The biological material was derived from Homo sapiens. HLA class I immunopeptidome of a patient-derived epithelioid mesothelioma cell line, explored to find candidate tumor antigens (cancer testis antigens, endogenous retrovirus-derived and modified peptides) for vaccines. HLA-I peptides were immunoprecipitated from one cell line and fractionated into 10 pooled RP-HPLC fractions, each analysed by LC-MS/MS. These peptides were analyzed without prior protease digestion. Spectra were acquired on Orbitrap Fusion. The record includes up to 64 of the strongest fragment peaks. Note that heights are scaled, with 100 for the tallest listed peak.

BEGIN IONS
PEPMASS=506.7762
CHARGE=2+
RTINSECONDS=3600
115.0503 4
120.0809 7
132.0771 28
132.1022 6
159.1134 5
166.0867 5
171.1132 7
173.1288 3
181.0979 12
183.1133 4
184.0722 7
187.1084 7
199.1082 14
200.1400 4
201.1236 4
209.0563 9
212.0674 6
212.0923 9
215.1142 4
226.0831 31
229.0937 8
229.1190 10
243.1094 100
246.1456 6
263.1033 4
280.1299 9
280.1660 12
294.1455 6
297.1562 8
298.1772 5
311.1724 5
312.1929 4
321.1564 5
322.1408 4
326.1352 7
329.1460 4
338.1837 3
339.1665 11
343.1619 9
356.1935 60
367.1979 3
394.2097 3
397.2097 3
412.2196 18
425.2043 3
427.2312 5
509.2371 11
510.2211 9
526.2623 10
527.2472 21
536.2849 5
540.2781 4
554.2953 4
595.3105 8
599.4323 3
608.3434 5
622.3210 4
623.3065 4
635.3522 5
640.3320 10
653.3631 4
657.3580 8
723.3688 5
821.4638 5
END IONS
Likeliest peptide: NQIPTVNNL
Confidence: 0.99
Monoisotopic mass: 1011.5349 Da
Precursor error: +2.9 ppm
Matched intensity: 61%
Cleavages seen: 6 of 8
Protein: DNA mismatch repair protein Msh2 (MSH2, P43246)
Protein's organism: Homo sapiens
Precursor neutral mass: 1011.538 Da
Residues the ladder does not order: N1-Q2, P4-T5
Peak assignments:
132.1022,y(1)
171.1132,internal PT-CO
173.1288,internal TV-CO
181.0979,internal PT-H2O
183.1133,internal TV-H2O
199.1082,internal PT
201.1236,internal TV
215.1142,a(2)
226.0831,b(2)-NH3
229.0937,internal NN
229.1190,y(2)-NH3
243.1094,b(2)
246.1456,y(2)
280.1660,internal PTV-H2O
298.1772,internal PTV
312.1929,internal IPT
338.1837,b(3)-H2O
339.1665,b(3)-NH3
343.1619,y(3)-NH3
356.1935,b(3)
412.2196,internal PTVN
526.2623,internal PTVNN
536.2849,b(5)-H2O
554.2953,b(5)
635.3522,b(6)-H2O
640.3320,y(6)-NH3
653.3631,b(6)
657.3580,y(6)